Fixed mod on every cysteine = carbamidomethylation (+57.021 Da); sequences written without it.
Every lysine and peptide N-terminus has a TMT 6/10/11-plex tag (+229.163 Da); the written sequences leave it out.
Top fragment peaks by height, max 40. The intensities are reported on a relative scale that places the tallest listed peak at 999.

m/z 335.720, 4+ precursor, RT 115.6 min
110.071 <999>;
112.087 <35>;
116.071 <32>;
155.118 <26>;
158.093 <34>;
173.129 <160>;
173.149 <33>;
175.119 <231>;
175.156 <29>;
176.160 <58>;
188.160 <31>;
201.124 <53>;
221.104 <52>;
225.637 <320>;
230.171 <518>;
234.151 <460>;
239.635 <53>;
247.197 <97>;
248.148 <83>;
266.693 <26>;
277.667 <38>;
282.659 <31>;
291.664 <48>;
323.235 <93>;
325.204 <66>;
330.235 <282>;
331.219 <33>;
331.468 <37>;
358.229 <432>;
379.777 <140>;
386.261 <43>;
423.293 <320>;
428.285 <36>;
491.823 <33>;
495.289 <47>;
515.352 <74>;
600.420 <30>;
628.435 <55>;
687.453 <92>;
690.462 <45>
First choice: QHSLLKR
Reliability: 99%
Also possible: n/a
Molecular formula: C54[13C]8H108N16[15N]2O14 | Calculated mass: 1338.8501 Da | Protein: Small ribosomal subunit protein uS19 (Rps15, P62843) | Residues: 53-59 | Organism: Mus musculus | Observed mass: 1338.851 Da
Fragment annotation: 110.071 [imm H] | 112.087 [imm R-NH3] | 158.093 [y1-NH3+] | 173.129 [int. SL-CO] | 175.119 [y1+] | 201.124 [int. SL] | 230.171 [cleaved tag] | 239.635 [b2-NH3++] | 248.148 [b2++] | 266.693 [y2++] | 282.659 [b3-H2O++] | 291.664 [b3++] | 323.235 [y3++] | 330.235 [a1+] | 331.219 [precursor-H2O++++] | 331.468 [precursor-H2O++++ 13C] | 358.229 [b1+] | 379.777 [y4++] | 423.293 [y5++] | 491.823 [y6++] | 495.289 [b2+] | 515.352 [y2-NH3+] | 628.435 [y3-NH3+]

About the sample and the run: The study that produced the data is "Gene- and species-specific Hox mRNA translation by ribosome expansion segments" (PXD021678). The sample material stems from Mus musculus. The study asks how a stem-loop in the 5' UTR of mouse Hoxa9 mRNA recruits ribosomes through rRNA expansion segment ES9S. RNA-protein complexes were pulled down with 4xS1m-aptamer fusion RNAs (Hoxa9 elements P3 and P4 in C3H/10T1/2 cell lysate; Hoxa9 IRES180 and an unrelated viral IRES in E11.5 embryo lysate) against an aptamer-only control, and quantified by TMT 6plex. For digestion, trypsin was used. For these measurements the instrument was LTQ Orbitrap Elite and fragmentation was done by HCD.